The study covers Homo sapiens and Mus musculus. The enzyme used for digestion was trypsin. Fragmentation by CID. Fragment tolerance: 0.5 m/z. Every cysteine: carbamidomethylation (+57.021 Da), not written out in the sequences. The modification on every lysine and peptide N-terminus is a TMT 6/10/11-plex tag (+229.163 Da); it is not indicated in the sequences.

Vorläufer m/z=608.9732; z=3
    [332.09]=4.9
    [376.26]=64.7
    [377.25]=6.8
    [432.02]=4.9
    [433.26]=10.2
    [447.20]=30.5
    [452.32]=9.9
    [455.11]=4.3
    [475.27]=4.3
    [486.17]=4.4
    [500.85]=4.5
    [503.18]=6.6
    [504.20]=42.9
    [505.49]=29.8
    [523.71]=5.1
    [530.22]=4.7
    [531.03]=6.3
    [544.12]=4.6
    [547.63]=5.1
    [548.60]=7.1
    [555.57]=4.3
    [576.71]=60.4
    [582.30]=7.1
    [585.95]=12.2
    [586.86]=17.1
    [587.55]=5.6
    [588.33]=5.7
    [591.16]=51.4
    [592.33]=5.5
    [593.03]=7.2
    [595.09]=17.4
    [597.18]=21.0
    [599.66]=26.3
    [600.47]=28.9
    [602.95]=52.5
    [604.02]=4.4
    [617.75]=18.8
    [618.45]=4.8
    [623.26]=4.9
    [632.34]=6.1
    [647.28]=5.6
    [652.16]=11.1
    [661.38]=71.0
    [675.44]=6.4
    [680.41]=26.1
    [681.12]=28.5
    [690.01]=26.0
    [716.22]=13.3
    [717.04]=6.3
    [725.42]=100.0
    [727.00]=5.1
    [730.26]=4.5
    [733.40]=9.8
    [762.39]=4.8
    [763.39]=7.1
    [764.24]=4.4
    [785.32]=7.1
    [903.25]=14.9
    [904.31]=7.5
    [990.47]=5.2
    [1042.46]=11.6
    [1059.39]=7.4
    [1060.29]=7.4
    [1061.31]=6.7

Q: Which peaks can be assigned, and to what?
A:
725.42 → b12++
661.38 → b10++
376.26 → y1
602.95 → parent-H2O+++
591.16 → y4
504.20 → y3
447.20 → y2
690.01 → b11++
617.75 → b9++
903.25 → b6
452.32 → b6++
904.31 → b6 isotope
592.33 → y4 isotope
990.47 → b7
486.17 → y3-H2O

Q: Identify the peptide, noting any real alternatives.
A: FQPDGESDESGAK, probability 99%

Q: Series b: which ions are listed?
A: b6, b7, b9, b10, b11 and b12.

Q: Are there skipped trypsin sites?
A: There are none.